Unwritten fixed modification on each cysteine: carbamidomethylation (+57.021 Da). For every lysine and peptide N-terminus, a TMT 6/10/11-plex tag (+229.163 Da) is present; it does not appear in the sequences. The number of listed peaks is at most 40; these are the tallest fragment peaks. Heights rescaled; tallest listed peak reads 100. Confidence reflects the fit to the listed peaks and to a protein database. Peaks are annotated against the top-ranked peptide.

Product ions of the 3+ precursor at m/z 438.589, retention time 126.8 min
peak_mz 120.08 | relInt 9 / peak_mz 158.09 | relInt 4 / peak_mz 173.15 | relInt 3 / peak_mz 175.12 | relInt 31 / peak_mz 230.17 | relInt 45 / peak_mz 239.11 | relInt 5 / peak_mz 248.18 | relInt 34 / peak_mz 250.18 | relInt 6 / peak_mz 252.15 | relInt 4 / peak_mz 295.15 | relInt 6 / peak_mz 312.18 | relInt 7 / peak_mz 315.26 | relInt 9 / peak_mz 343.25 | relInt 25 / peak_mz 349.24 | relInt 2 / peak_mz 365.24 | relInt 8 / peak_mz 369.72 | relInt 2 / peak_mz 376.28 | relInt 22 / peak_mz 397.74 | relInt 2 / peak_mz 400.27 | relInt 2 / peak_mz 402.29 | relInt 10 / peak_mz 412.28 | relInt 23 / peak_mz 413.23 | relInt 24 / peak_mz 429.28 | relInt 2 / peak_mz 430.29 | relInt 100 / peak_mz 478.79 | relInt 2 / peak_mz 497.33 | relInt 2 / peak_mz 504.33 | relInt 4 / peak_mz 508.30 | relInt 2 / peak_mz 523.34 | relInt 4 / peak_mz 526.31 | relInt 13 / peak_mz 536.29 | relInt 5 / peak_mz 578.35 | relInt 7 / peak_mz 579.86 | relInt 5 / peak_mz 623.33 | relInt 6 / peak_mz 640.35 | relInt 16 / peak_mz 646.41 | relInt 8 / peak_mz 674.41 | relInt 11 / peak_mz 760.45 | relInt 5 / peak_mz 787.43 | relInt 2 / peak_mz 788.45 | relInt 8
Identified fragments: 120.08 (F immonium); 158.09 (y1-NH3); 175.12 (y1); 230.17 (whole tag); 239.11 (internal-TH); 295.15 (y2-NH3); 312.18 (y2); 315.26 (a1); 343.25 (b1); 402.29 (a2); 412.28 (b2-H2O); 413.23 (y3); 430.29 (b2); 508.30 (y4-H2O); 526.31 (y4); 623.33 (y5-NH3); 640.35 (y5); 646.41 (a4); 674.41 (b4); 760.45 (a5); 787.43 (y6); 788.45 (b5)
Suggested sequence: LSPFNITHR (0.99)
PTMs: only the fixed ones
Elemental formula: C57[13C]4H97N16[15N]O15
Calculated mass: 1312.7455 Da
Explained intensity: 76%
Bond coverage: 8 of 8
Protein's organism: Homo sapiens
Precursor neutral mass: 1312.745 Da
Order not shown by the fragments: none

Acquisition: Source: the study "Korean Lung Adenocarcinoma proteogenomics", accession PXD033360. Derived from Homo sapiens. Sample details: material: lung tissue; clinical group: never-smoker lung adenocarcinoma without EGFR or ALK alteration; extract: tryptic peptides, high-pH reversed-phase fraction, global proteome; fraction: 21. Proteolysis was carried out with trypsin. The instrument in this experiment was Q Exactive; ions were fragmented by HCD.